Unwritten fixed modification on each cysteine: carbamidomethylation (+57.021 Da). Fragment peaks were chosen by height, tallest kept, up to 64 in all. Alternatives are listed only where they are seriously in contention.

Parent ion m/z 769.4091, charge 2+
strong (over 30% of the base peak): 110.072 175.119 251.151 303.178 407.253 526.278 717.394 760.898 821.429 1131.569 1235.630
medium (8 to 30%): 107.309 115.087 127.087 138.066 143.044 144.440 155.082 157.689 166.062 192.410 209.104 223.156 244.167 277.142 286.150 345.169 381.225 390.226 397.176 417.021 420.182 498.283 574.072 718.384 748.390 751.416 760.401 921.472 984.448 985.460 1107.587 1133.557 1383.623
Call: IHRPTTDSVVEQR 90%
Modified residues: none
Chemical formula: C64H108N22O22
Theoretical neutral mass: 1536.8009 Da
Cleavages seen: 5 of 12
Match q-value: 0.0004
Observed mass: 1536.804 Da
Fragment assignments: immonium H = 110.072, y(1) = 175.119, a(2) = 223.156, b(2) = 251.151, y(2)-NH3 = 286.150, y(2) = 303.178, b(3)-NH3 = 390.226, b(3) = 407.253, y(6) = 717.394, precursor-H2O^2 = 760.401, precursor-NH3^2 = 760.898, b(7) = 821.429, y(10) = 1131.569, b(11) = 1235.630

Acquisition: The peptides come from proteins digested with trypsin. The fragments were produced by HCD.